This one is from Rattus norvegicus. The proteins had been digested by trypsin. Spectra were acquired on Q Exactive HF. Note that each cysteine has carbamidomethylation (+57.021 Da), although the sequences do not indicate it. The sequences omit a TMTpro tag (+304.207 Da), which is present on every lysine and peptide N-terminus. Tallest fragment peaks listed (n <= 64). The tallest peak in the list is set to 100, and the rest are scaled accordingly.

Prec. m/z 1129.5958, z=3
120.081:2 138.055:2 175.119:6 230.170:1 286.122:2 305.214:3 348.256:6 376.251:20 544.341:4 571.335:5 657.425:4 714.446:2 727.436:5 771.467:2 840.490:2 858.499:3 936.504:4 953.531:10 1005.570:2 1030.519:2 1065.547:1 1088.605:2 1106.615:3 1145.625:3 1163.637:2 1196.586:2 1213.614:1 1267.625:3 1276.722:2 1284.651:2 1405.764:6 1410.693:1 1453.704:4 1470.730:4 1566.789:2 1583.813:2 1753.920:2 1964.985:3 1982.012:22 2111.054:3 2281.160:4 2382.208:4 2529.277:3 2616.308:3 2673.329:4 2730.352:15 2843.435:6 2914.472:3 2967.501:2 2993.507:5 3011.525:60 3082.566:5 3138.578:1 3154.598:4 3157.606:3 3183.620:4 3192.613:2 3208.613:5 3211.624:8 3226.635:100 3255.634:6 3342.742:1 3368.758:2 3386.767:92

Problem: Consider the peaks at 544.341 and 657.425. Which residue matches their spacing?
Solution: For a gap of 113.084, the match is leucine or isoleucine (L/I), with residue mass 113.084.

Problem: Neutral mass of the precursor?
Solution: First m/z − 1.00728, then × 3: 3385.766 Da.

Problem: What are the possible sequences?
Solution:
  APALGGSFTGLEPMGLIWAMEPERPLWR [99%]

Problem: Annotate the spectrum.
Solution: y1 = 175.12, y4 = 571.34, y5 = 727.44, y7 = 953.53, y9 = 1213.61, y10 = 1284.65, y11 = 1470.73, y12 = 1583.81, y14 = 1753.92, y16 = 1982.01, y17 = 2111.05, y19 = 2281.16, y20 = 2382.21, y21 = 2529.28, y22 = 2616.31, y23 = 2673.33, y24 = 2730.35, y25 = 2843.44, y26 = 2914.47, y27 = 3011.53, b1 = 376.25, b3 = 544.34, b4 = 657.43, b5 = 714.45, b6 = 771.47, b7 = 858.50, b8 = 1005.57, b9 = 1106.62, b10 = 1163.64, b11 = 1276.72, b12 = 1405.76, y7-NH3 = 936.50, y8-NH3 = 1065.55, y9-NH3 = 1196.59, y10-NH3 = 1267.63, y11-NH3 = 1453.70, y12-NH3 = 1566.79, y16-NH3 = 1964.99, y27-H2O = 2993.51, b7-H2O = 840.49, b9-H2O = 1088.61, b10-H2O = 1145.63, a1 = 348.26, precursor = 3386.77, int. PMG = 286.12, imm F = 120.08, whole tag = 305.21

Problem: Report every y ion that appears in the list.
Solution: y1, y4, y5, y7, y9, y10, y11, y12, y14, y16, y17, y19, y20, y21, y22, y23, y24, y25, y26 and y27.